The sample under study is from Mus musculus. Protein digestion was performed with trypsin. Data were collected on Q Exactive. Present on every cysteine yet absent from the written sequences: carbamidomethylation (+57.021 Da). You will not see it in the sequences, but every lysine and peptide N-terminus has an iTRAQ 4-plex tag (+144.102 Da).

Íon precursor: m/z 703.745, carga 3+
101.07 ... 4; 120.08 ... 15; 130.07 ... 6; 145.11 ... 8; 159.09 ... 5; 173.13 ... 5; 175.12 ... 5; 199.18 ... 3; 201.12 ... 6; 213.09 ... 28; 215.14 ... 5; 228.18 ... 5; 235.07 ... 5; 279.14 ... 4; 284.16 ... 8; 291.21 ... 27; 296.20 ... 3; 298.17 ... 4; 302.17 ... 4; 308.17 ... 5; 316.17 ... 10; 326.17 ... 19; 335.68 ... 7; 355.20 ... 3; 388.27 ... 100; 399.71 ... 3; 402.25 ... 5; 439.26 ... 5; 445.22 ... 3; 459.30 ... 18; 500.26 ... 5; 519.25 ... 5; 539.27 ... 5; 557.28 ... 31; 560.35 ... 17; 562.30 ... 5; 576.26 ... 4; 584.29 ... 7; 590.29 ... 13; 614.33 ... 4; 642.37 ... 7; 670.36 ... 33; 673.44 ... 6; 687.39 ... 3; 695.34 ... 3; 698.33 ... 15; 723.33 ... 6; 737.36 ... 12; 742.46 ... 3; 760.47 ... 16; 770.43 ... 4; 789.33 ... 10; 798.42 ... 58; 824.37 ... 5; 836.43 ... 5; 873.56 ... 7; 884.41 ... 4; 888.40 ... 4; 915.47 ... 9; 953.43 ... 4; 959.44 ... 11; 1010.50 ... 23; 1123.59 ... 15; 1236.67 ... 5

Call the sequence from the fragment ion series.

With m/z 703.745 and charge 3+, the precursor has a neutral mass of 2108.213 Da.

y ladder from the C-terminus, baseline water + proton = 19.018:
y1 291.21: +272.19 = K(+144.10)
y2 388.27: +97.06 = P
y3 459.30: +71.03 = A
y4 560.35: +101.05 = T
y5 673.44: +113.09 = L/I
y6 760.47: +87.03 = S
y7 873.56: +113.09 = L/I
End of the y ladder to MH+: 1235.66 = a gap, not read here

The b-ion series, read from the N-terminus, with a start of 1.007 (one proton):
b2 316.17: +315.16 = a gap, perhaps G + N, after taking off the terminal +144.10
b4 500.26: +184.09 = a gap, perhaps P + S
b5 557.28: +57.02 = G
b6 670.36: +113.08 = L/I
b7 798.42: +128.06 = Q
b9 1010.50: +212.08 = a gap, perhaps D + P
b10 1123.59: +113.09 = L/I
b11 1236.67: +113.08 = L/I

Reading, N- to C-terminus: <gap 315.16><gap 184.09>GLQ<gap 212.08>LLLSLTAPK (unresolved stretches are given as masses). L is written for L/I.

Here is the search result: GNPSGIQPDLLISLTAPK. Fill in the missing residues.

The gap of 315.16 is [iTRAQ4plex]-GN, calculated 315.166.
The gap of 184.09 is PS, calculated 184.085.
The gap of 212.08 is PD, calculated 212.080.
The peptide's calculated mass is 2108.208 Da.

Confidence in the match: 99%
Explained peaks:
- imm Q, 101.07
- cleaved tag, 145.11
- internal IS-CO, 173.13
- internal IS, 201.12
- internal PD, 213.09
- internal LT, 215.14
- internal SLT-H2O, 284.16
- y1, 291.21
- internal SLT, 302.17
- b2, 316.17
- internal PDL, 326.17
- internal PSGI, 355.20
- y2, 388.27
- internal PDLL, 439.26
- y3, 459.30
- b4, 500.26
- b5-H2O, 539.27
- b5, 557.28
- y4, 560.35
- a6, 642.37
- b6, 670.36
- y5, 673.44
- y6-H2O, 742.46
- y6, 760.47
- a7, 770.43
- b7, 798.42
- y7, 873.56
- b9, 1010.50
- b10, 1123.59
- b11, 1236.67